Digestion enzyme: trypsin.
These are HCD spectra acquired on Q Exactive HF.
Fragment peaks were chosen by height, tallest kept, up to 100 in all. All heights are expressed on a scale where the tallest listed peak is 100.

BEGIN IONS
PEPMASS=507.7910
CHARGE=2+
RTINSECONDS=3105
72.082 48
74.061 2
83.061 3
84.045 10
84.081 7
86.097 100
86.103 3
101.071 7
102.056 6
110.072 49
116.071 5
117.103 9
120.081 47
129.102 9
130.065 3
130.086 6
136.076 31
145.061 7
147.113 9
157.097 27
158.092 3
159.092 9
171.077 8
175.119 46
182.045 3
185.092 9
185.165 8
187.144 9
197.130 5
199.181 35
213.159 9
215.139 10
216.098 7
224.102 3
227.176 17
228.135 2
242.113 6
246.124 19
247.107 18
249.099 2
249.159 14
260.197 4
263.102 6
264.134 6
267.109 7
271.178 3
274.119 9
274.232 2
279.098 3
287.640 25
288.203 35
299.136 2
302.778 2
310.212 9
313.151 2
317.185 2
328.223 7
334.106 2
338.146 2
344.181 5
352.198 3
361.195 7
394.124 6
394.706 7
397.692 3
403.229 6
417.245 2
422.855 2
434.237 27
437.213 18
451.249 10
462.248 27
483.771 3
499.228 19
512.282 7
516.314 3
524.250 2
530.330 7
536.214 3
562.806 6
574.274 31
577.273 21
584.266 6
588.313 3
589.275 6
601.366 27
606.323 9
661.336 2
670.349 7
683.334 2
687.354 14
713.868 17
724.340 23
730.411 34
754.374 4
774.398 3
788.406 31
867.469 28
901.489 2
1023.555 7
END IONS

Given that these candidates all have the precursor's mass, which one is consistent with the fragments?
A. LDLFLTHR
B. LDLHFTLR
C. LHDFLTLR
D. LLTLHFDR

(D)
Looking at matched b and y ions, we get 3 for A, 4 for B, 4 for C and 12 for D.

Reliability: near certain, 99%
Fragment assignments:
74.06	immonium T
86.10	immonium L/I
110.07	immonium H
120.08	immonium F
158.09	y1-NH3
175.12	y1
199.18	a2
227.18	b2
287.64	y4^2+
310.21	b3-H2O
328.22	b3
344.18	y5^2+
352.20	int TLH
394.71	y6^2+
437.21	y3
451.25	y7^2+
574.27	y4
687.35	y5
788.41	y6
901.49	y7